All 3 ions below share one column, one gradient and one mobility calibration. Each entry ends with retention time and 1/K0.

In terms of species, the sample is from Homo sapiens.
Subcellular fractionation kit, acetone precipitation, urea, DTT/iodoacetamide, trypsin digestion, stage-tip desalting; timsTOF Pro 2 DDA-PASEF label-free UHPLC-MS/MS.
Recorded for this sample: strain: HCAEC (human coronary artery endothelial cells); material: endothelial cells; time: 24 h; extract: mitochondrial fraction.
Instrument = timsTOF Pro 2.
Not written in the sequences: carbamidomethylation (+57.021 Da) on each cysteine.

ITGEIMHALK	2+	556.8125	18.7	0.909
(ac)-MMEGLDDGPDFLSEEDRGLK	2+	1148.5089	47.1	1.256
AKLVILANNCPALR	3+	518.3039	26.5	0.820